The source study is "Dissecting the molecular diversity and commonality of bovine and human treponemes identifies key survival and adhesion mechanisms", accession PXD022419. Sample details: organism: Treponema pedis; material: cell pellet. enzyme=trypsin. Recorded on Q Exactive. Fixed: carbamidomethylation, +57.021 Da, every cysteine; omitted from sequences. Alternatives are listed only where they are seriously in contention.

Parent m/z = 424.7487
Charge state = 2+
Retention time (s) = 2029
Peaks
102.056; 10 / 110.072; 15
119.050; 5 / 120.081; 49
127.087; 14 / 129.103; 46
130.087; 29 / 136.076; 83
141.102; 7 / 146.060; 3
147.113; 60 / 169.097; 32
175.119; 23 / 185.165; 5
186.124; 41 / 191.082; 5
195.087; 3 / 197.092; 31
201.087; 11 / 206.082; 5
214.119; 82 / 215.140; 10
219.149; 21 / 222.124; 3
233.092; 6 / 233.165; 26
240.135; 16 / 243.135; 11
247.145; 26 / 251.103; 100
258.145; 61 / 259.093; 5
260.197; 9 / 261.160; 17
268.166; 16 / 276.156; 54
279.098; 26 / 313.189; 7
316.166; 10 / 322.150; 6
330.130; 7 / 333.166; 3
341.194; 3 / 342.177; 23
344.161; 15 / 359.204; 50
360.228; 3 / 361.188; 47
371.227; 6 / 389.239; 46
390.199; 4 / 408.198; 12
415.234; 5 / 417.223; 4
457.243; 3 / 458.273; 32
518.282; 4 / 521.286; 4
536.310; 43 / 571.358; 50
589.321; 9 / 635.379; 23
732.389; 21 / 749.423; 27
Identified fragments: 102.056 imm(E) | 120.081 imm(F) | 129.103 y_1-H2O | 130.087 y_1-NH3 | 147.113 y_1 | 186.124 a_2 | 197.092 b_2-NH3 | 214.119 b_2 | 215.140 int. IE-CO | 219.149 int. VF-CO | 233.165 int. FI-CO | 243.135 int. IE | 247.145 int. VF | 258.145 y_2-H2O | 261.160 int. FI | 276.156 y_2 | 313.189 b_3 | 360.228 int. VFI | 361.188 int. NVF | 371.227 y_3-H2O | 389.239 y_3 | 536.310 y_4 | 635.379 y_5 | 732.389 y_6-NH3 | 749.423 y_6
Proposed peptide: VNVFIEK
Match probability: 99%
Competing matches: none in contention
Elemental formula: C40H65N9O11
Protein match: Cytidylate kinase (cmk, S6A0W4)
Location: 303-309
Neutral mass: 847.483 Da
Order not shown by the fragments: none
Apparently also in the isolation window: NVHGIYAEELK, charge 3, m/z 424.89; its peaks: 260.197 y_2 | 408.198 b_4 | 518.282 y_4 | 521.286 b_5 | 589.321 y_5